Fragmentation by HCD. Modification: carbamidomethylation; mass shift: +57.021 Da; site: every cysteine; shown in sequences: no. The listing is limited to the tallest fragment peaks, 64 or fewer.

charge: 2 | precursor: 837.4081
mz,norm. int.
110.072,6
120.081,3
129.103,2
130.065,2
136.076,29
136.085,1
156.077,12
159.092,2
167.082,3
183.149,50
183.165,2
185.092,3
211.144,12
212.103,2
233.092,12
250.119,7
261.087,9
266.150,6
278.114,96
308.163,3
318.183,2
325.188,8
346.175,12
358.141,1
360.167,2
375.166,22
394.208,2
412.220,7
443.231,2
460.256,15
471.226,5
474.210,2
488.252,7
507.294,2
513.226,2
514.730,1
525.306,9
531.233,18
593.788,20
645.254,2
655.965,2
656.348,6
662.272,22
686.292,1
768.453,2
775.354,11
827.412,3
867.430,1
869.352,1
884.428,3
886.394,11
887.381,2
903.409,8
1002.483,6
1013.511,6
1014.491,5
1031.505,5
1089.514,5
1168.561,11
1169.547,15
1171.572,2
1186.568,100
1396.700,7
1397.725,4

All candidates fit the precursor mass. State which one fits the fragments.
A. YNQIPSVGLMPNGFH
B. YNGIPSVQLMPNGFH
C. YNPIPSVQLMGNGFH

C

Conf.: confident, 99%
Matched peaks: y1 = 156.077, y3 = 360.167, y4 = 474.210, y5 = 531.233, y6 = 662.272, y7 = 775.354, y8 = 903.409, y9 = 1002.483, y10 = 1089.514, y11 = 1186.568, y11 2+ = 593.788, y13 = 1396.700, b2 = 278.114, b3 = 375.166, b4 = 488.252, y8-NH3 = 886.394, y11-H2O = 1168.561, y11-NH3 = 1169.547, b2-NH3 = 261.087, b3-NH3 = 358.141, b4-NH3 = 471.226, a2 = 250.119, a4 = 460.256, int(PS-H2O) = 167.082, int(PI-CO) = 183.149, int(PS) = 185.092, int(PI) = 211.144, int(NP) = 212.103, int(NPI) = 325.188, int(PSVQ) = 412.220, int(PSVQL) = 525.306, int(PSVQLM) = 656.348, immonium H = 110.072, immonium F = 120.081, immonium Y = 136.076